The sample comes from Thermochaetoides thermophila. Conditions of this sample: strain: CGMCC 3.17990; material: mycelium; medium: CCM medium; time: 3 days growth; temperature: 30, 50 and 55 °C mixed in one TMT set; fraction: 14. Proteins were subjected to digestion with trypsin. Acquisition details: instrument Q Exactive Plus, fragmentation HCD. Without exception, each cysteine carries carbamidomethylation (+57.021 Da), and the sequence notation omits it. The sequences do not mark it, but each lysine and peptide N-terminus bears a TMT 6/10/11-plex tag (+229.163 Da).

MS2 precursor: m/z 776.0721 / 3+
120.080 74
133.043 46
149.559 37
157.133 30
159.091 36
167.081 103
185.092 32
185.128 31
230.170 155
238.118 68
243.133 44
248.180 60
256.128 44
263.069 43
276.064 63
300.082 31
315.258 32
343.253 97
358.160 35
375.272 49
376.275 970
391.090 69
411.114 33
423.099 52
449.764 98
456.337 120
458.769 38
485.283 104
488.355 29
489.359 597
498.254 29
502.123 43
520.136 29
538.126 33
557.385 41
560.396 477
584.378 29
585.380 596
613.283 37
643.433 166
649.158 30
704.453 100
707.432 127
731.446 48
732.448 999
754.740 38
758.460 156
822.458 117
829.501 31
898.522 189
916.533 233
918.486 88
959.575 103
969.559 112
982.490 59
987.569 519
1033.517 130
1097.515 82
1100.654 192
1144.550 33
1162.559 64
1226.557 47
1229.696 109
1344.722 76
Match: LLEFPSALEDCDM(+15.99)AIK
Confidence: firm
Alternative assignments: none found
Mods: oxidation on M13
Formula: C97[13C]8H170N20[15N]2O32S2
Precursor error: -2.5 ppm
Explained intensity: 92%
Backbone bonds with an ion: 15 of 15
Protein match: Putative heat shock protein (CTHT_0055270, G0SBY8)
Protein positions: 438-453
Measured neutral mass: 2325.194 Da
What each peak is: {"b4": 732.448, "y1": 376.275, "y2": 489.359, "b3": 585.380, "b7": 987.569, "y3": 560.396, "b6": 916.533, "b8": 1100.654, "b6-H2O": 898.522, "y4-CH4SO": 643.433, "y5-CH4SO": 758.460, "intact tag": 230.170, "y7-CH4SO": 1033.517, "y4": 707.432, "b2": 456.337, "y5": 822.458, "b7-H2O": 969.559, "b9": 1229.696, "a7": 959.575, "int PS-H2O": 167.081, "a4": 704.453, "b1": 343.253, "y6-CH4SO": 918.486, "y7": 1097.515, "b10": 1344.722, "imm. F": 120.080, "int DCD": 391.090, "int PSA-H2O": 238.118, "y8-CH4SO": 1162.559, "int DC": 276.064, "y6": 982.490, "int CDM(+15.99)": 423.099, "y8": 1226.557, "imm. C(cam)": 133.043, "int LE": 243.133, "int PSA": 256.128, "int DM(+15.99)": 263.069, "a3": 557.385, "prec-CH4SO+++": 754.740, "int PSALED": 613.283, "int LED": 358.160, "int DCDM(+15.99)": 538.126, "int PS": 185.092, "a1": 315.258, "int AL": 185.128, "b5": 829.501, "int AL-CO": 157.133, "int PSALE": 498.254, "int EDCD": 520.136}